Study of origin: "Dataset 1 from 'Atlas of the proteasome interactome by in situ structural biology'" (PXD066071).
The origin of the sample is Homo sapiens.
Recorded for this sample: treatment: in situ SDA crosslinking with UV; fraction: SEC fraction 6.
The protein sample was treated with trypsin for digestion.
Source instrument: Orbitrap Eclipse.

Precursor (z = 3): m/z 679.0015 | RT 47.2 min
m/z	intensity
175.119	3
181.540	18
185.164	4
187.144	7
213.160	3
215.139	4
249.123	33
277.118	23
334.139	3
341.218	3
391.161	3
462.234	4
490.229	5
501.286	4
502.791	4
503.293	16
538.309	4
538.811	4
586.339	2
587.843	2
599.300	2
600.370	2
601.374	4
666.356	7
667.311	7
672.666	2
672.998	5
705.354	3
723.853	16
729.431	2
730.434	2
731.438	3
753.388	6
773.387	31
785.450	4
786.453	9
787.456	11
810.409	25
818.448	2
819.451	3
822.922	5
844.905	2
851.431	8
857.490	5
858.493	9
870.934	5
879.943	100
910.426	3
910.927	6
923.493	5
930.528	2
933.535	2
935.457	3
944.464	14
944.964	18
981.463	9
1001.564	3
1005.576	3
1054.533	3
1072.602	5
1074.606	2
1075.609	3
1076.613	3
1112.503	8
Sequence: FEGGVVIAADMLGSYGSLAR with a sodium ion in place of a proton (+21.982 Da) (unlocalised)
Reliability: 90%
From protein: Proteasome subunit beta type-4 (PSMB4, P28070)
Peaks accounted for: 175.119: y1; 185.164: int(VI-CO); 213.160: int(VI); 249.123: a2; 277.118: b2; 334.139: b3; 391.161: b4; 462.234: a5; 490.229: b5; 503.293: y5; 666.356: y6; 667.311: y13^2+; 672.998: p-H2O^3+; 723.853: y14^2+; 753.388: y7; 773.387: y15^2+; 810.409: y8; 822.922: y16^2+; 851.431: y17^2+; 870.934: y18-H2O^2+; 879.943: y18^2+; 923.493: y9; 935.457: y19-H2O^2+; 944.464: y19^2+; 944.964: y19^2+ M+1; 981.463: b10; 1054.533: y10; 1112.503: b11